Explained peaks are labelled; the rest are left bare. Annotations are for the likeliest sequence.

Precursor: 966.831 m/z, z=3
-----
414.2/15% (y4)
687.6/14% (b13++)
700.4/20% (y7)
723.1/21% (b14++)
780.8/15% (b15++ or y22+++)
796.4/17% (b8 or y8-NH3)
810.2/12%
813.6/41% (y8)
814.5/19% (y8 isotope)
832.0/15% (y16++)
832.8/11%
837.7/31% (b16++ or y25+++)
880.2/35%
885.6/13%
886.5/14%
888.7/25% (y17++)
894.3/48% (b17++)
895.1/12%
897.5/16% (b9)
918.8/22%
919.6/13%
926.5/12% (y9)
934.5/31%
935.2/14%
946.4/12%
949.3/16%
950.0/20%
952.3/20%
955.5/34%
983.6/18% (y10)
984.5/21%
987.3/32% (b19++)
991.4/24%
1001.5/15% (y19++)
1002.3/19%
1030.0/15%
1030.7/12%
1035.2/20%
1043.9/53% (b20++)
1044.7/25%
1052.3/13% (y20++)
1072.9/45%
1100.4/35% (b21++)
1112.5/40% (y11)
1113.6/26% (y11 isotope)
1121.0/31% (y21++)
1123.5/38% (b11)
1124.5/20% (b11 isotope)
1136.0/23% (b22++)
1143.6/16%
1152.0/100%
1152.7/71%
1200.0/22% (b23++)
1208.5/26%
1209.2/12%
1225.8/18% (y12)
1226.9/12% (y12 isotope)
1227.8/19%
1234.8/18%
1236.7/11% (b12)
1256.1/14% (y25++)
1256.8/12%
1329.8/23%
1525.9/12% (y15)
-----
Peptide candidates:
#1 [Carbamidomethyl]-SPFGGGVHTPELHADNLEGILAQSPGLK (confidence 0.60)
#2 SPFGGGVH[Carbamidomethyl]TPELHADNLEGILAQSPGLK (confidence 0.05)
The site of the modification is ambiguous.
Measured neutral mass: 2897.471 Da

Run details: Organism(s): Staphylococcus aureus subsp. aureus str. Newman. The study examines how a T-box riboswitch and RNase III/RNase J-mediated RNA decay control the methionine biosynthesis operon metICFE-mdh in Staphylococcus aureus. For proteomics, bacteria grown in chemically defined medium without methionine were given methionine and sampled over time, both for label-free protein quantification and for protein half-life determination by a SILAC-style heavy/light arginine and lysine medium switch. Cleavage enzyme: trypsin. The method of fragmentation was CID. Fragment tolerance: 0.5 m/z.